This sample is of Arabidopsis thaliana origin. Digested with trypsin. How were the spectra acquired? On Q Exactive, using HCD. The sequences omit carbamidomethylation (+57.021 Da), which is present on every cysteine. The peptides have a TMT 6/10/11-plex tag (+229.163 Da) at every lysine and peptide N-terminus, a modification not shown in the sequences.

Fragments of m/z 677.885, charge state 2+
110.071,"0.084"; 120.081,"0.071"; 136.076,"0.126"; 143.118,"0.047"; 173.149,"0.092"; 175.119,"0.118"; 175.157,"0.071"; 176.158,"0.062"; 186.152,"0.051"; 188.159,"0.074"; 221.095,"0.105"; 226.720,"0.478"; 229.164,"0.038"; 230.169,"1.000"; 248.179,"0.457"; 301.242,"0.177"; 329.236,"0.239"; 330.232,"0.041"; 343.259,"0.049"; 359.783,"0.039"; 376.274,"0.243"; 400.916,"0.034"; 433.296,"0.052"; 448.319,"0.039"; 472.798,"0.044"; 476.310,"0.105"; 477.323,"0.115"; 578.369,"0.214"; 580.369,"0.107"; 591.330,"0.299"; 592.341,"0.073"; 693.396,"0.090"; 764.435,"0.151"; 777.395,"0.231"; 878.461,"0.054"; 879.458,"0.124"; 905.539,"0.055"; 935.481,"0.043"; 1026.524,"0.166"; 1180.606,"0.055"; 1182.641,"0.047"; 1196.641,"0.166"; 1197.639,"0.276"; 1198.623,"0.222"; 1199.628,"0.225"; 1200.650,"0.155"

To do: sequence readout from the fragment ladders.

The uncharged mass of the precursor at m/z 677.885 (2+) is 1353.755 Da.

We read the y series from the C-terminus, starting from water plus a proton (19.018):
y1 376.274: +357.256 = K(+229.16)
y2 477.323: +101.049 = T
y3 578.369: +101.046 = T
y4 693.396: +115.027 = D
y5 764.435: +71.039 = A
y6 879.458: +115.023 = D
y7 1026.524: +147.066 = F
Whole peptide (MH+) minus the last y ion: 328.24 = V with the terminal +229.16

b fragments, read from the N-terminus, starting with one proton (1.007):
b1 329.236: +328.229 = V with the terminal +229.16
b2 476.310: +147.074 = F
b3 591.330: +115.020 = D
b? 777.395: +186.065 = a gap (could be W, or A + D, or E + G, in either order)
Difference between MH+ less water and the last b ion: 559.36 = a gap (residues unknown)

The match is VFDADTTK (calculated mass 1353.755 Da).

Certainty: 0.99
Fragment assignments:
  120.081 imm(F)
  230.169 intact tag
  301.242 a1
  329.236 b1
  376.274 y1
  476.310 b2
  477.323 y2
  578.369 y3
  591.330 b3
  592.341 b3 13C
  693.396 y4
  764.435 y5
  777.395 b5
  879.458 y6
  1026.524 y7